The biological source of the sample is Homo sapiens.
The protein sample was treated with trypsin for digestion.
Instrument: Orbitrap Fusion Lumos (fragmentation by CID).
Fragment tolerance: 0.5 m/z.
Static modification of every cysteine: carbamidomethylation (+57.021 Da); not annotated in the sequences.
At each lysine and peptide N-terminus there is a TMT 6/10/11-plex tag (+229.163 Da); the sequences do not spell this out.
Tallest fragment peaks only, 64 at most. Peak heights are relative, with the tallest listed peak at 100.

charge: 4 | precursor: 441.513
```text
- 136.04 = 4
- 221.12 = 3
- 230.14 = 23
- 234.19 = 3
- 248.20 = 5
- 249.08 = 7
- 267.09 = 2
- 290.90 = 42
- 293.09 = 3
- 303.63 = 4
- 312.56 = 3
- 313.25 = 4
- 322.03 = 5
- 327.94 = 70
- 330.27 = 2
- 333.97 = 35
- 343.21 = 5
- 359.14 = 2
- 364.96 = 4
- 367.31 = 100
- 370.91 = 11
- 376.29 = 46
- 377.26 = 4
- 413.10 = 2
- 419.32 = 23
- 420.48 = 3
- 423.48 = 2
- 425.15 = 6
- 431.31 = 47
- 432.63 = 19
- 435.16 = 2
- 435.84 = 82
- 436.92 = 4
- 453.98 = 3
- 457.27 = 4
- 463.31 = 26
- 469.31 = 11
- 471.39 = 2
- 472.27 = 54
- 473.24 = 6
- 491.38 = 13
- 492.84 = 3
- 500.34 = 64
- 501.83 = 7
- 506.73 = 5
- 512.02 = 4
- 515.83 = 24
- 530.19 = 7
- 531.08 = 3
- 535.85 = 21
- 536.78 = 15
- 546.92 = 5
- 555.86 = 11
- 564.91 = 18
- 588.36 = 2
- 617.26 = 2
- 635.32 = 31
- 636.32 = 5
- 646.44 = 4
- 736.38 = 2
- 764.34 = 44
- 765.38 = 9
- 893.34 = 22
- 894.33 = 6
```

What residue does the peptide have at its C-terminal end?
Lysine, i.e. K.

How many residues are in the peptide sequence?
Residue count: 8.

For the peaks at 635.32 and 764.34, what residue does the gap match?
Between the peaks lies a gap of 129.02, matching glutamate (E), for which the residue mass is 129.04.

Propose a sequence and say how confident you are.
LEYEEHKK
Confidence: firm, 99%

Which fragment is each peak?
- 136.04: Y immonium
- 333.97: y4+++
- 343.21: b1
- 367.31: y2++
- 376.29: y1
- 377.26: y1 M+1
- 431.31: y6+++
- 435.84: y3++
- 463.31: b7+++
- 472.27: b2
- 473.24: b2 M+1
- 491.38: y4-H2O++
- 500.34: y4++
- 515.83: b6++
- 555.86: y5-H2O++
- 564.91: y5++
- 635.32: b3
- 636.32: b3 M+1
- 646.44: y6++
- 764.34: b4
- 765.38: b4 M+1
- 893.34: b5
- 894.33: b5 M+1

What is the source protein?
G kinase-anchoring protein 1 (GKAP1, Q5VSY0), residues 139 to 146.

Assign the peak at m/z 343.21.
You are looking at b1 at m/z 343.21, which corresponds to the first residue (L), charge 1+.

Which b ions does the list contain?
b1, b2, b3, b4, b5, b6 and b7.